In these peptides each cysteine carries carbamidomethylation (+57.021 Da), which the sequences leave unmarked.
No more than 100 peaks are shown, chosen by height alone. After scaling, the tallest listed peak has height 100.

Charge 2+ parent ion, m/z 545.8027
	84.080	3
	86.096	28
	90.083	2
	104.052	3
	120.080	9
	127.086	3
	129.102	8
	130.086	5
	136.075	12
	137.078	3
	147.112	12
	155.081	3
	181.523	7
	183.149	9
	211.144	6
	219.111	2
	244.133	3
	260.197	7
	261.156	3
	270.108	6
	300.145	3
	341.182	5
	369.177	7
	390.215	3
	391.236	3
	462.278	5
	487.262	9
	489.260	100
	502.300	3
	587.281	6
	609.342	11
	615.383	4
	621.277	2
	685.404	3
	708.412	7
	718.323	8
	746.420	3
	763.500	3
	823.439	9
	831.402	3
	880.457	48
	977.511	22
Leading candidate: LPGDVFAMLK
How sure: 99%
Runners-up: none in contention
Formula: C51H83N11O13S; Precursor error: +1.5 ppm; Share of listed intensity explained: 81%; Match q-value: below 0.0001; Taxon: Toxoplasma gondii; Measured neutral mass: 1089.591 Da
Ions assigned:
| m/z | ion |
|---|---|
| 147.112 | y1 |
| 260.197 | y2 |
| 391.236 | y3 |
| 462.278 | y4 |
| 609.342 | y5 |
| 708.412 | y6 |
| 823.439 | y7 |
| 880.457 | y8 |
| 977.511 | y9 |
| 489.260 | y9^2 |
| 211.144 | b2 |
| 831.402 | b8 |
| 129.102 | y1-18 |
| 130.086 | y1-17 |
| 183.149 | a2 |
| 127.086 | PG-28 internal |
| 155.081 | PG internal |
| 219.111 | FA internal |
| 270.108 | PGD internal |
| 369.177 | PGDV internal |
| 587.281 | PGDVFA internal |
| 84.080 | Imm-K-17 |
| 86.096 | Imm-L/I |
| 104.052 | Imm-M |
| 120.080 | Imm-F |

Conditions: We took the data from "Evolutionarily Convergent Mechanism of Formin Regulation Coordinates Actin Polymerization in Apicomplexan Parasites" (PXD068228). The sample derives from Toxoplasma gondii ME49. Conditions of this sample: strain: ME49; extract: in-gel tryptic digest. enzyme=trypsin. Measured on Orbitrap Eclipse.